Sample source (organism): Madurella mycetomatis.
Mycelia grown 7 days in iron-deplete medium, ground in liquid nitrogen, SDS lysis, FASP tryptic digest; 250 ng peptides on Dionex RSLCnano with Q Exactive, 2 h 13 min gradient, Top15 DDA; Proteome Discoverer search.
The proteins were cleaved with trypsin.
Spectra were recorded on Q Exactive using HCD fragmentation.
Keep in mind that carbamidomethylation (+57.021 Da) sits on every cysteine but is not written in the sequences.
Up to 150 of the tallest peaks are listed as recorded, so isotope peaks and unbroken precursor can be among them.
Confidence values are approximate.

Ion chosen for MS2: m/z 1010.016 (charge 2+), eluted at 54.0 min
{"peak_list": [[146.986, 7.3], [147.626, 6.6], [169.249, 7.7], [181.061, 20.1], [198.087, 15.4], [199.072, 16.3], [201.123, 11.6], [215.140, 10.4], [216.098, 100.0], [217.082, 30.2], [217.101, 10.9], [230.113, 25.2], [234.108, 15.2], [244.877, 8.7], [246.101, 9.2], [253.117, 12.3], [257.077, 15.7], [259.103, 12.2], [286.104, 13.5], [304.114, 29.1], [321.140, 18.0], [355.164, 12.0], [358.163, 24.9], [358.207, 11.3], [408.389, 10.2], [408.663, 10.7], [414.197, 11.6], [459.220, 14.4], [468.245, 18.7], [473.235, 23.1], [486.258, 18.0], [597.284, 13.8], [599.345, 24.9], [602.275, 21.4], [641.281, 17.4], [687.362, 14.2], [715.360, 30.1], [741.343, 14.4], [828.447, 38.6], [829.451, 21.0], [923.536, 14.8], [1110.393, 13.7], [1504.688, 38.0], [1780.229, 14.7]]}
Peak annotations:
y2 +QS 234.11
y3 +S 321.14
b2 +TQ 230.11
b3 +K 358.21
b4 +D 473.24
b5 +E 602.28
b6 +L 715.36
b7 +I 828.45
y2-H2O 216.10
y2-NH3 217.08
y3-NH3 304.11
a6 687.36
LS internal 201.12
SGN internal 259.10
DEL internal 358.16
KDEL internal 486.26
y2-H2O isotope 217.10
b7 isotope 829.45
Sequence: TQKDELILSGNSLEAVSQS, probability 0.90
Modified residues: none
Formula: C84H143N23O34
Intensity explained: 55%
Cleavages seen: 8 of 18
Measured neutral mass: 2018.017 Da
Order not shown by the fragments: T1-Q2, L8-V16, Q18-S19